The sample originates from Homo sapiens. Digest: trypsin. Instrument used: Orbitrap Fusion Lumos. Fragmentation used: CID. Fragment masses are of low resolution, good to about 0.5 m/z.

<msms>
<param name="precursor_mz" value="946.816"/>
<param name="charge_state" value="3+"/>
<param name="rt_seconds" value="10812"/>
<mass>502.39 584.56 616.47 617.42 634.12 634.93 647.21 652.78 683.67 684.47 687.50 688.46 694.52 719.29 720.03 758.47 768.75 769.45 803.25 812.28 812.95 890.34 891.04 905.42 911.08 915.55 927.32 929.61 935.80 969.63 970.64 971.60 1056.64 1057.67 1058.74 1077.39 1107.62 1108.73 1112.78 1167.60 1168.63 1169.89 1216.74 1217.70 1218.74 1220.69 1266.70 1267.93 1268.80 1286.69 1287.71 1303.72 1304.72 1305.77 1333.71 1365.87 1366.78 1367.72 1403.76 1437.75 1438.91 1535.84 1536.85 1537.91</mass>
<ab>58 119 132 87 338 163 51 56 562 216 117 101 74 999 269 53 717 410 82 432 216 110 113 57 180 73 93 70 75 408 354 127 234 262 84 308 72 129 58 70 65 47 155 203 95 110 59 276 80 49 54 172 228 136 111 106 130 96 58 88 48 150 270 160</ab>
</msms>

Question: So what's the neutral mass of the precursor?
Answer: (m/z − 1.00728) × 3 = 2837.426 Da.

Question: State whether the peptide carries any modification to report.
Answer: Yes. What should be reported: a TMT 6/10/11-plex tag on the N-terminus and carbamidomethylation on C14.

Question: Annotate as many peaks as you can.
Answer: 502.39 y4+, 584.56 b8++, 616.47 y5+, 634.12 b9++, 683.67 b10++, 687.50 y6+, 694.52 b4+, 758.47 y7+, 768.75 b12++, 812.28 b13++, 935.80 b15++, 969.63 y9+, 1056.64 y10+, 1167.60 b8+, 1168.63 b8+ isotope, 1216.74 y11+, 1266.70 b9+, 1286.69 y12-NH3+, 1303.72 y12+, 1365.87 b10+, 1535.84 b12+

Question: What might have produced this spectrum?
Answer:
1. [TMT6plex]-GMYLTQEDVVAVSC[Carbamidomethyl]SPNAANTILR (prob. 99%)